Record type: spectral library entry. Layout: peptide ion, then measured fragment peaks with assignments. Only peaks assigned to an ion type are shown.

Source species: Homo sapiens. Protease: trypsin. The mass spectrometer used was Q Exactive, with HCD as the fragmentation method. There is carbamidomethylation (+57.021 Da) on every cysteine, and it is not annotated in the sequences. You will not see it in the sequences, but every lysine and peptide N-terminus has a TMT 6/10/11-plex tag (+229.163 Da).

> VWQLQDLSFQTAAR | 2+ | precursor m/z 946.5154
120.081[8] [F immonium], 158.093[6] [y1-NH3], 159.092[8] [W immonium], 175.119[22] [y1], 212.104[3] [int. QT-H2O]
229.130[5] [y2-NH3], 230.114[2] [int. QT], 230.171[100] [intact tag], 242.150[3] [int. QL], 244.093[5] [int. QD]
246.156[4] [y2], 276.135[4] [int. FQ], 301.244[53] [a1], 315.146[8] [int. WQ], 317.193[5] [y3]
329.239[61] [b1], 357.177[5] [int. LQD], 401.215[2] [y4-NH3], 418.243[6] [y4], 487.324[8] [a2]
515.319[23] [b2], 546.301[5] [y5], 615.383[9] [a3], 643.378[37] [b3], 693.369[3] [y6]
728.469[5] [a4], 756.462[13] [b4], 780.403[10] [y7], 875.474[4] [y8-H2O], 884.522[8] [b5]
893.486[46] [y8], 937.510[4] [precursor-H2O++], 938.011[5] [precursor-NH3++], 999.548[27] [b6], 1008.513[11] [y9]
1112.630[7] [b7], 1119.552[4] [y10-NH3], 1136.571[14] [y10], 1181.653[3] [b8-H2O], 1199.665[7] [b8]
1249.656[15] [y11], 1328.732[3] [b9-H2O], 1360.690[8] [y12-NH3], 1377.715[8] [y12], 1546.776[3] [y13-NH3]
1563.795[28] [y13], 1564.797[30] [y13 isotope]
Estimated probability: 99%